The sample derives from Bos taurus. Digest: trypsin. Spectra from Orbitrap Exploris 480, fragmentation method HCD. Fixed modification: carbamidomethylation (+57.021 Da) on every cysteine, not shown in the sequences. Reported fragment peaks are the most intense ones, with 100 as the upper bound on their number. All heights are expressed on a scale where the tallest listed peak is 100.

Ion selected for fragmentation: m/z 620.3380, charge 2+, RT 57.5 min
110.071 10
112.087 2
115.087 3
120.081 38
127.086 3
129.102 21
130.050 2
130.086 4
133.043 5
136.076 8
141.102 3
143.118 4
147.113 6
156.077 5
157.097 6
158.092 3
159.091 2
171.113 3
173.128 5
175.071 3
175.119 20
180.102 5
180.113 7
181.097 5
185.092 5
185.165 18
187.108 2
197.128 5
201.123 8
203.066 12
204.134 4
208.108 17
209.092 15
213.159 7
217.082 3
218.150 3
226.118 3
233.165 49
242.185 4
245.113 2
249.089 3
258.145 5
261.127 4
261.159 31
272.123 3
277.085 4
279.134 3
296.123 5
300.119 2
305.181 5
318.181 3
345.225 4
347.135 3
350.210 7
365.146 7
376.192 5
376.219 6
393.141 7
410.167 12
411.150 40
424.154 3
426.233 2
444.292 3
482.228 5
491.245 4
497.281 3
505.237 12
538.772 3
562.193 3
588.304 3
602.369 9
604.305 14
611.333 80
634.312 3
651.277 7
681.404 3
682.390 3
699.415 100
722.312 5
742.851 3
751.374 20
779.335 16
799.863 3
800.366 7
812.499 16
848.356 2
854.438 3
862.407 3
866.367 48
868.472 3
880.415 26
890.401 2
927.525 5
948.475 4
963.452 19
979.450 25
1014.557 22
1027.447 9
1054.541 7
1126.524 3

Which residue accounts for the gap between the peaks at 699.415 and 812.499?
The gap equals 113.084 and corresponds to leucine or isoleucine (L/I), which has a residue mass of 113.084.

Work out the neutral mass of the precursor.
M = (m/z − 1.00728) × 2 = 1238.661 Da.

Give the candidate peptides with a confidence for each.
QPSDLPGTVAVR
Probability correct: 99%
Runners-up: none found

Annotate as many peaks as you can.
y1+ at 175.119; y3+ at 345.225; y4+ at 444.292; y7+ at 699.415; y7++ at 350.210; y8+ at 812.499; y9+ at 927.525; y10+ at 1014.557; b2+ at 226.118; y1-NH3+ at 158.092; y7-H2O+ at 681.404; y7-NH3+ at 682.390; b2-H2O+ at 208.108; b2-NH3+ at 209.092; b3-NH3+ at 296.123; b4-H2O+ at 410.167; b4-NH3+ at 411.150; b10-H2O+ at 948.475; prec-H2O++ at 611.333; int(GTV) at 258.145; int(PSD) at 300.119; int(PGTVA) at 426.233; R-NH3 immonium at 112.087
Probably mixed in: LFISGACDASAK (2+, m/z 620.31): y1+ at 147.113; y2+ at 218.150; b2+ at 261.159; y3+ at 305.181; y4+ at 376.219; y5+ at 491.245; y6+ at 651.277; y7+ at 722.312; y8+ at 779.335; y9+ at 866.367; y10+ at 979.450; y11+ at 1126.524